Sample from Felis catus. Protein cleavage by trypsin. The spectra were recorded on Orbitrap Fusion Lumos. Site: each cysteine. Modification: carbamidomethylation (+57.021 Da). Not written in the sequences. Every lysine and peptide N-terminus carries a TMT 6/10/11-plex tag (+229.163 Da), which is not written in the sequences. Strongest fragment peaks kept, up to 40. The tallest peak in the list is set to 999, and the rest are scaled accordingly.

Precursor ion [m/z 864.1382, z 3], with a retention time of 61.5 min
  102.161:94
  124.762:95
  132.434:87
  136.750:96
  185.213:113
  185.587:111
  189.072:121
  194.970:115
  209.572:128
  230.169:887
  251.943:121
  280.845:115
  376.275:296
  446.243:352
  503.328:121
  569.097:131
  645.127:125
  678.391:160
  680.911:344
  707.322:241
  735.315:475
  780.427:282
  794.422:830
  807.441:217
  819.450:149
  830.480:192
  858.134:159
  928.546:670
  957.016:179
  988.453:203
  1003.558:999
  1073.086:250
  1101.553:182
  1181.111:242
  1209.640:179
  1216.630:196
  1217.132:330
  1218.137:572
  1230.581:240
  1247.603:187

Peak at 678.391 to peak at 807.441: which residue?
Difference 129.050, in line with glutamate (E) (residue mass 129.043).

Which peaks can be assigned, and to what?
ion	m/z
y1 +K	376.28
y4 +QSS	678.39
y5 +E	807.44
y7 +PV	1003.56
y8++ +K	680.91
y11++ +GLE	830.48
y13++ +PV	928.55
y15++ +CE	1073.09
b2 +TD	446.24
b4 +CE	735.32
b7 +PVG	988.45
b8 +L	1101.55
b9 +E	1230.58
b10++ +K	794.42
b13++ +PVE	957.02
a4	707.32
precursor-H2O+++	858.13
whole tag	230.17

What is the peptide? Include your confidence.
TDCEPVGLEKPVEQSSK
Probability: 0.99

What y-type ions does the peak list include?
y1, y4, y5, y7, y8, y11, y13 and y15.

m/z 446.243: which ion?
The ion b2 gives the peak at m/z 446.243; it corresponds to the first 2 residues (TD), charge 1+.

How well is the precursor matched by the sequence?
From the calculated m/z, 864.1382, an error of 0.0 ppm follows.